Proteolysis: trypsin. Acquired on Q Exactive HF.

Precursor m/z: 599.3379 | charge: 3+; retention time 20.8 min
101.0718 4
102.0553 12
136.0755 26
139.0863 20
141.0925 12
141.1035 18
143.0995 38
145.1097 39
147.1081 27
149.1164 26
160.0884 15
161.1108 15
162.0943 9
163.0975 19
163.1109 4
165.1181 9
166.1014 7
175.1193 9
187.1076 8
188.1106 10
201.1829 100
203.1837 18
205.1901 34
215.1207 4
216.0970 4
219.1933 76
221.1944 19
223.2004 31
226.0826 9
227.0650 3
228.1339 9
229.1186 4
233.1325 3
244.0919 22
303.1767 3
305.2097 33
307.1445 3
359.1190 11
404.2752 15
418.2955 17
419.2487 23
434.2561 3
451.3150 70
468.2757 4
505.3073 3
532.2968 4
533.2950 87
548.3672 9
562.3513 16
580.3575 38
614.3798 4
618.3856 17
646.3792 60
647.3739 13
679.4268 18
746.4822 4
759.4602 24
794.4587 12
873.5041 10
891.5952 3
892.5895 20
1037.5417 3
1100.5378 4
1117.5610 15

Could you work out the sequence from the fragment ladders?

From precursor m/z 599.3379 and charge 3+, the neutral mass comes to 1794.992 Da.

y series, C-terminal residue first, counted from water plus a proton (19.018):
y1 451.3150: +432.2972 = K(+304.21)
y2 580.3575: +129.0425 = E
y3 679.4268: +99.0693 = V
y4 794.4587: +115.0319 = D
y6 1037.5417: +243.0830 = a mass that would fit D + Q, or E + N, or G + W
Last y ion to whole peptide (MH+): 758.46 = a gap (residues unknown)

In the b series, reading runs from the N-terminus and begins at a proton (1.007):
b1 419.2487: +418.2414 = N with the terminal +304.21
b2 533.2950: +114.0463 = N
b3 646.3792: +113.0842 = L/I
b4 759.4602: +113.0810 = L/I
b5 873.5041: +114.0439 = N
b7 1117.5610: +244.0569 = a mass that would fit D + E
Whole peptide (MH+, less water) minus the last b ion: 660.43 = a gap (residues unknown)

Given the precursor mass, the b ion at 873.5041 and the y ion at 794.4587 break bonds that are 129.04 apart: E

The peptide matched here is [+304.2054]-NNLLNEDVEK[+304.2054]; its mass is calculated as 1794.994 Da. The mass differences alone cannot distinguish L from I.

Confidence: 0.99
Marked peaks:
451.3150  y1
580.3575  y2
679.4268  y3
794.4587  y4
1037.5417  y6
419.2487  b1
533.2950  b2
646.3792  b3
759.4602  b4
873.5041  b5
1117.5610  b7
562.3513  y2-H2O
1100.5378  b7-NH3
505.3073  a2
618.3856  a3
359.1190  NED internal
102.0553  Imm-E
305.2097  tag ion